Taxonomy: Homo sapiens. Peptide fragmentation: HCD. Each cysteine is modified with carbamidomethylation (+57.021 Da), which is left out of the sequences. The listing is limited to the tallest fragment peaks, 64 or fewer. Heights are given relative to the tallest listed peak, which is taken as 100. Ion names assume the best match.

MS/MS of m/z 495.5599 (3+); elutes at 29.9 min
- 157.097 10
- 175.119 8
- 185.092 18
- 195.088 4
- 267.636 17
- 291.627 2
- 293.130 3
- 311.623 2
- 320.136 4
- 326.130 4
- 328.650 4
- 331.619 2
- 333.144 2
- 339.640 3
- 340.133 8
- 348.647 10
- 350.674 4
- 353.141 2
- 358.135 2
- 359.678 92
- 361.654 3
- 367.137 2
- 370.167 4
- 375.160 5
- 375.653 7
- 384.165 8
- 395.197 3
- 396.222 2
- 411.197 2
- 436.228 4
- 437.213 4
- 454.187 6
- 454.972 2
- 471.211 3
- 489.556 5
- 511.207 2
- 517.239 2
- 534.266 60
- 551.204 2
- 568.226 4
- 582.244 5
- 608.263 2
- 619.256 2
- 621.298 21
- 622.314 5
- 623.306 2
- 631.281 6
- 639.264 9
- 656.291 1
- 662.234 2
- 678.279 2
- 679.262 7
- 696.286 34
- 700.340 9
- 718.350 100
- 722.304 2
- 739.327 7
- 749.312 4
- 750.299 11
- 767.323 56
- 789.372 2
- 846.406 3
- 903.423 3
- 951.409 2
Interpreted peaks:
internal PS-CO: 157.097
y1: 175.119
internal PS: 185.092
b2: 195.088
y4++: 267.636
b5++: 291.627
b6-NH3++: 311.623
b6++: 320.136
b3: 326.130
b7-H2O++: 339.640
b7-NH3++: 340.133
b7++: 348.647
y6-H2O++: 350.674
y6++: 359.678
b8-H2O++: 375.160
b8-NH3++: 375.653
b8++: 384.165
y7++: 395.197
y3: 437.213
b4: 454.187
precursor-H2O+++: 489.556
y4-NH3: 517.239
y4: 534.266
b5: 582.244
y5: 621.298
b6: 639.264
b7-H2O: 678.279
b7-NH3: 679.262
b7: 696.286
y6-H2O: 700.340
y6: 718.350
a8: 739.327
b8-H2O: 749.312
b8-NH3: 750.299
b8: 767.323
y8: 846.406
y9: 903.423
b10: 951.409
Proposed sequence: GHMQQGGAPSPFDR [0.99]
Mods: none; Monoisotopic mass: 1483.6626 Da; Bond coverage: 11 of 13; Protein's organism: Homo sapiens; Precursor neutral mass: 1483.658 Da; Order not shown by the fragments: G1-H2, F12-D13